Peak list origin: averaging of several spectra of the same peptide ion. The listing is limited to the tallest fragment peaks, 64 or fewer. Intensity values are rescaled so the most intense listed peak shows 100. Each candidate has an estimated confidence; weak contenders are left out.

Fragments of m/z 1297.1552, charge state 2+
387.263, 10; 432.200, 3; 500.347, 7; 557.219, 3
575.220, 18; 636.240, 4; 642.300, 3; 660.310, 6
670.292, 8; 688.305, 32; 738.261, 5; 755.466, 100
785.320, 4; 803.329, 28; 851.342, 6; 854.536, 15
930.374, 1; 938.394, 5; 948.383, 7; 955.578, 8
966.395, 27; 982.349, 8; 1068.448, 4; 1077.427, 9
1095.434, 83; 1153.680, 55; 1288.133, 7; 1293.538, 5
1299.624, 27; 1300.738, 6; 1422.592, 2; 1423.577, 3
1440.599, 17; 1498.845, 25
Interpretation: SSGDIDIDYEPTFPTTVPSAIVLR [0.99]
Chemical formula: C116H181N27O40; Calculated mass: 2592.2959 Da
Assigned peaks:
755.466	y7+
1095.434	b10+
1153.680	y11+
688.305	b7+
803.329	b8+
966.395	b9+
1498.845	y14+
575.220	b6+
1440.599	b13+
854.536	y8+
387.263	y3+
1077.427	b10-H2O+
670.292	b7-H2O+
955.578	y9+
500.347	y4+
948.383	b9-H2O+
1288.133	p-H2O++
1300.738	y12+
660.310	a7+
1293.538	b12+
938.394	a9+
785.320	b8-H2O+
1423.577	b13-H2O+ iso1
557.219	b6-H2O+
1422.592	b13-H2O+

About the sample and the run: The sample analysed here came from Zea mays. Fragmentation by CID.